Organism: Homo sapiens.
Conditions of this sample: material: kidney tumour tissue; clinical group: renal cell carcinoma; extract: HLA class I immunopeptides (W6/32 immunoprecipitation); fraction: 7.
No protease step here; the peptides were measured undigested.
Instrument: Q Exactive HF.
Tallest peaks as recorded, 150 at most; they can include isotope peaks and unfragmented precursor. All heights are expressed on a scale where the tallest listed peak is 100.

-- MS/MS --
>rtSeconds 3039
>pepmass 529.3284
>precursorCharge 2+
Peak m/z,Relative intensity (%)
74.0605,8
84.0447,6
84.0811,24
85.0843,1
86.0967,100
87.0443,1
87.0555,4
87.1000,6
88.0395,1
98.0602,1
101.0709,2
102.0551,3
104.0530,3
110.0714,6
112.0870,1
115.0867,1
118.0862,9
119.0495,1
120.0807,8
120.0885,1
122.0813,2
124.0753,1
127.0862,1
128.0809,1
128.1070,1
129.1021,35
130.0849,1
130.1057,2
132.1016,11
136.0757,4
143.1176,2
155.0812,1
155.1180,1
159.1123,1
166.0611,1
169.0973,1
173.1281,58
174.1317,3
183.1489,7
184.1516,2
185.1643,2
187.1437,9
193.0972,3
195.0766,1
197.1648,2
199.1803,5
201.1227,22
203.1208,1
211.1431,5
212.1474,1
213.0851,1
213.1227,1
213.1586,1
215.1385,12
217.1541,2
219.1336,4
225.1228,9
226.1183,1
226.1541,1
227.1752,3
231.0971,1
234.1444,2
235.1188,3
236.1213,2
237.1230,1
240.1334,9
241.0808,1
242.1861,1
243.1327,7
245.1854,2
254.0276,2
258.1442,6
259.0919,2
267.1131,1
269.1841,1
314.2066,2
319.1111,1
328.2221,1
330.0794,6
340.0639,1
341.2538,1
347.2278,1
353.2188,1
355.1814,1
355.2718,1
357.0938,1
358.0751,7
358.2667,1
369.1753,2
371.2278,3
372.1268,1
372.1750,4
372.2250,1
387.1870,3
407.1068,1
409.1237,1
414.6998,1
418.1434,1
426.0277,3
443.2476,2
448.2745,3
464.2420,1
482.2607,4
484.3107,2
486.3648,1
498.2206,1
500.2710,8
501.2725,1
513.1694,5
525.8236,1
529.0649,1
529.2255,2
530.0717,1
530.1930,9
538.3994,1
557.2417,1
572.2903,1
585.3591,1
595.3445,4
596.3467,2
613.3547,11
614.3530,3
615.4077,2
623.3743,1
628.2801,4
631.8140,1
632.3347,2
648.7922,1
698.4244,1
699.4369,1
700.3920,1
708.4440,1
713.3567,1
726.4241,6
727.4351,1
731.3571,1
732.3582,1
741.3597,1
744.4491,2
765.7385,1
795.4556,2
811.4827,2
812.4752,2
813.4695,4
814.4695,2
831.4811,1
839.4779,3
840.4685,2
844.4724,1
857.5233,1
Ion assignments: 132.10 is y(1) +L; 245.19 is y(2) +L; 358.27 is y(3) +L; 744.45 is y(7); 201.12 is b(2) +LS; 314.21 is b(3) +L; 500.27 is b(5) +AD; 613.35 is b(6) +L; 700.39 is b(7) +S; 813.47 is b(8) +L; 227.18 is y(2)-H2O; 482.26 is b(5)-H2O; 595.34 is b(6)-H2O; 795.46 is b(8)-H2O; 173.13 is a(2); 585.36 is a(6); 387.19 is internal SLAD; 86.10 is imm L/I; 88.04 is imm D; 87.10 is imm L/I 13C; 174.13 is a(2) 13C; 501.27 is b(5) 13C; 596.35 is b(6)-H2O 13C; 614.35 is b(6) 13C; 814.47 is b(8) 13C
Putative peptide: LSLADLSLLL
P(correct): 0.40
Could also be: SLLEEKILL, 0.25; LSLEEKILL, 0.25
The fragments do not clearly separate these candidates.
Neutral mass: 1056.642 Da